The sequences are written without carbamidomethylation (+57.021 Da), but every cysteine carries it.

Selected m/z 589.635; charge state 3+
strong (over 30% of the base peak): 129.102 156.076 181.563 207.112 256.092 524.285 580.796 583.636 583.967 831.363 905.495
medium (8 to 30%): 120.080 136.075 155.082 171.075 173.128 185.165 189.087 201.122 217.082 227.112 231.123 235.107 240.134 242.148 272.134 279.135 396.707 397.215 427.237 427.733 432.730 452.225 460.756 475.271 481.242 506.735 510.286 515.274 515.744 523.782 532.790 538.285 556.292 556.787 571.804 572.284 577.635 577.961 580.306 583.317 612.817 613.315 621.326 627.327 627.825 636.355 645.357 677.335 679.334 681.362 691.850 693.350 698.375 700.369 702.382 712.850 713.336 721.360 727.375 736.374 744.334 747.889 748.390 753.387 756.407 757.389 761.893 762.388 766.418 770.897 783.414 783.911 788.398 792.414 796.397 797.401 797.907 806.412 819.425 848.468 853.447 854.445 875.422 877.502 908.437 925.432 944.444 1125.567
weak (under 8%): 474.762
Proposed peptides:
1) RDRDSQRDLVEAVAH, 99%
Elemental formula: C71H119N27O26 | Matched intensity: 29% | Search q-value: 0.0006 | Protein: Fatty acid synthase (FASN, P49327) | Species: Homo sapiens | Measured neutral mass: 1765.883 Da | Order not fixed by the main ion series: R1-D2, R3-D4, S5-R7, D8-V10
Fragment annotation: {"156.076": "y1", "227.112": "y2", "242.148": "internal-AVA", "272.134": "b2", "397.215": "y4", "506.735": "b8-17^2", "583.636": "precursor-18^3", "583.967": "precursor-17^3", "612.817": "y11^2", "613.315": "y11^2+i", "621.326": "b10^2", "677.335": "b11-17^2", "712.850": "b12-17^2", "721.360": "b12^2", "748.390": "y13^2", "761.893": "b13-18^2", "762.388": "b13-17^2", "770.897": "b13^2", "797.401": "b14-18^2", "797.907": "b14-17^2", "806.412": "b14^2", "853.447": "y8"}

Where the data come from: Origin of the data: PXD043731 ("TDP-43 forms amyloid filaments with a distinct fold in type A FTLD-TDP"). The origin of the sample is Homo sapiens. The proteins underwent chymotrypsin digestion. The mass spectrometer used was Orbitrap Eclipse, with HCD as the fragmentation method.